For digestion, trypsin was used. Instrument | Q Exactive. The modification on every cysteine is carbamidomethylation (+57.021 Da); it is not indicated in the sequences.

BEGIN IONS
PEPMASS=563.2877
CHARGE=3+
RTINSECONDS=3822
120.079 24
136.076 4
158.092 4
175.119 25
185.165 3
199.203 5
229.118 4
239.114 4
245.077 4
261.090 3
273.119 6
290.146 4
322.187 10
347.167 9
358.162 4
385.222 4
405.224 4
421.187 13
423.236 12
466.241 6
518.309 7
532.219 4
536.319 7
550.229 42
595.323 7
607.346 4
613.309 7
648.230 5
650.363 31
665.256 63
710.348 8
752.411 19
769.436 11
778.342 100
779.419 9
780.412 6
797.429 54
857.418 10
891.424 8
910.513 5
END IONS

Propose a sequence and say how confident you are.
AIHTLNFILDEMDR [firm, 99%]

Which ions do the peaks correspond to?
| m/z | ion |
|---|---|
| 175.12 | y1 |
| 290.15 | y2 |
| 421.19 | y3 |
| 550.23 | y4 |
| 665.26 | y5 |
| 778.34 | y6 |
| 891.42 | y7 |
| 322.19 | b3 |
| 423.24 | b4 |
| 536.32 | b5 |
| 650.36 | b6 |
| 797.43 | b7 |
| 910.51 | b8 |
| 158.09 | y1-NH3 |
| 273.12 | y2-NH3 |
| 532.22 | y4-H2O |
| 648.23 | y5-NH3 |
| 405.22 | b4-H2O |
| 518.31 | b5-H2O |
| 779.42 | b7-H2O |
| 769.44 | a7 |
| 229.12 | internal LD |
| 239.11 | internal HT |
| 245.08 | internal DE |
| 261.09 | internal EM |
| 358.16 | internal LDE |
| 466.24 | internal HTLN |
| 120.08 | Imm-F |

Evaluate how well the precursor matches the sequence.
The m/z should be 563.2873 in theory, so the error is +0.8 ppm.